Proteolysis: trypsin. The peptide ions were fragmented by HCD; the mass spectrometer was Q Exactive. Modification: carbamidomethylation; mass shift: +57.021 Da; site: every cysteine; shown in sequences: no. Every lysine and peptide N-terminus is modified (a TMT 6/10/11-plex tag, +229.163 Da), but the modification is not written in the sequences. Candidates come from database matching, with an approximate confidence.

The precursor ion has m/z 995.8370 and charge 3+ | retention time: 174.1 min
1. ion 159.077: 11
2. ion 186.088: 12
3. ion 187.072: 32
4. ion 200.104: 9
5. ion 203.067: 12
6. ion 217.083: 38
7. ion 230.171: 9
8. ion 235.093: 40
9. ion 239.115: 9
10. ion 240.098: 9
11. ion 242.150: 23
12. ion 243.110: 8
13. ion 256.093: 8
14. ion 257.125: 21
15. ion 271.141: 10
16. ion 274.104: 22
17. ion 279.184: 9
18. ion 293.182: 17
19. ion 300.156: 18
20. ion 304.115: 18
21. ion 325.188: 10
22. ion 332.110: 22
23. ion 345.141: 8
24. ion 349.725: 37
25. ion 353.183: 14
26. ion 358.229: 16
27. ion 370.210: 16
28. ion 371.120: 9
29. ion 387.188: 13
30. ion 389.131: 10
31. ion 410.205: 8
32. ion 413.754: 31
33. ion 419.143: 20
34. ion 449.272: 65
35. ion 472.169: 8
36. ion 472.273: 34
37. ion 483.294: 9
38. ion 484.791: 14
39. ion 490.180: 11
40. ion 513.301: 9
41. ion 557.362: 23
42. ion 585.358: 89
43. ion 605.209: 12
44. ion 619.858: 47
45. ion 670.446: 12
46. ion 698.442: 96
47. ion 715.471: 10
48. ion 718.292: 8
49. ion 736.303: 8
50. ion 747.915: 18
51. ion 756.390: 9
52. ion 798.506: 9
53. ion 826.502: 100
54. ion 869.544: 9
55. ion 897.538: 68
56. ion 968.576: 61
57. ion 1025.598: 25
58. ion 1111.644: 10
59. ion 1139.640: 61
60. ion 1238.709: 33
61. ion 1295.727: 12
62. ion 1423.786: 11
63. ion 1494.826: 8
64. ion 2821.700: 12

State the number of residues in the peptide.
Peptide length = 27 residues.

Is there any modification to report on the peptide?
No, none.

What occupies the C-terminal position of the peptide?
Aspartate (D)

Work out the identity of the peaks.
235.09 y2 +TD, 736.30 y7, 358.23 b1 +Q, 472.27 b2 +N, 585.36 b3 +L, 698.44 b4 +L, 826.50 b5 +Q, 897.54 b6 +A, 968.58 b7 +A, 1025.60 b8 +G, 1139.64 b9 +N, 1238.71 b10 +V, 1295.73 b11 +G, 1423.79 b12 +Q, 1494.83 b13 +A, 217.08 y2-H2O, 332.11 y3-H2O, 419.14 y4-H2O, 605.21 y6-H2O, 718.29 y7-H2O, 557.36 a3, 670.45 a4, 798.51 a5, 869.54 a6, 1111.64 a9, 159.08 int. AS, 186.09 int. GQ, 187.07 int. GE, 200.10 int. QA, 203.07 int. SD, 242.15 int. LQ, 243.11 int. AGN, 256.09 int. SGE-H2O, 257.13 int. QQ, 271.14 int. QAA, 274.10 int. SGE, 300.16 int. GEL, 304.12 int. SDT, 345.14 int. ASGE, 370.21 int. LQQ, 387.19 int. SGEL, 389.13 int. GESD, 483.29 int. LLQQ, 230.17 tag ion

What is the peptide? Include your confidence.
1. QNLLQAAGNVGQASGELLQQIGESDTD	secure

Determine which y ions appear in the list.
y2 and y7.

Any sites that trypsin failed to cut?
Missed sites: 0.